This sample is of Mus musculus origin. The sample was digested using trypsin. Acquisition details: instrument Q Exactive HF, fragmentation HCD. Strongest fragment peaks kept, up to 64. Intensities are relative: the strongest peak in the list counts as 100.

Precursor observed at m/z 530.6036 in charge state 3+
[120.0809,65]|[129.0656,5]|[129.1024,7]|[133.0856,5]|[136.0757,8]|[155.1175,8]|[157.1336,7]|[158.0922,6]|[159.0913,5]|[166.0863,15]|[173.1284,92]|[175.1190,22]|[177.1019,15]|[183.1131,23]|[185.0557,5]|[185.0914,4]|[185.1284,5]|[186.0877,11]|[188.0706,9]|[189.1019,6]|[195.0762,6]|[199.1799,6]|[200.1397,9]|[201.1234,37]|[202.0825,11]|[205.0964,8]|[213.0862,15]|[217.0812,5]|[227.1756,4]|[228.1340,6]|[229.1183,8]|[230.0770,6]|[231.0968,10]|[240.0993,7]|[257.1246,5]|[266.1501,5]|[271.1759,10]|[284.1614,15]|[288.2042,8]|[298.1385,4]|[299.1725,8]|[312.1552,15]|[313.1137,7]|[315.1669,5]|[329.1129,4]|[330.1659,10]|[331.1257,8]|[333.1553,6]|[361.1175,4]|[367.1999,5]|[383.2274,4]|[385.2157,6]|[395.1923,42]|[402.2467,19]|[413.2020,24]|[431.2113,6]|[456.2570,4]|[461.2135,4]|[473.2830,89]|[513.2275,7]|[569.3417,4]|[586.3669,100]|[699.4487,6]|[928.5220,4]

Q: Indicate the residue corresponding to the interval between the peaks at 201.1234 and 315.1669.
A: Delta = 114.0435; match: asparagine (N) (residue mass 114.0429).

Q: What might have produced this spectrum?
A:
- SLNSEMDNILANLR (99%)

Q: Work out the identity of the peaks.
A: int(LA-CO) at 157.1336, y1-NH3 at 158.0922, a2 at 173.1284, y1 at 175.1190, b2-H2O at 183.1131, int(LA) at 185.1284, int(AN) at 186.0877, int(IL-CO) at 199.1799, int(LN-CO) at 200.1397, b2 at 201.1234, int(NS) at 202.0825, int(SE) at 217.0812, int(IL) at 227.1756, int(LN) at 228.1340, int(DN) at 230.0770, y2-NH3 at 271.1759, y2 at 288.2042, b3-NH3 at 298.1385, int(LAN) at 299.1725, int(NSE-H2O) at 313.1137, b3 at 315.1669, int(NSE) at 331.1257, int(MDN) at 361.1175, y3-NH3 at 385.2157, y3 at 402.2467, y4-NH3 at 456.2570, y4 at 473.2830, b5-H2O at 513.2275, y5-NH3 at 569.3417, y5 at 586.3669, y6 at 699.4487, y8 at 928.5220

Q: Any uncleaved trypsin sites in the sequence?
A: None.

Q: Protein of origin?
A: Trifunctional enzyme subunit alpha, mitochondrial (Hadha, Q8BMS1), residues 647 to 660.

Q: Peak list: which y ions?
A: y1, y2, y3, y4, y5, y6 and y8.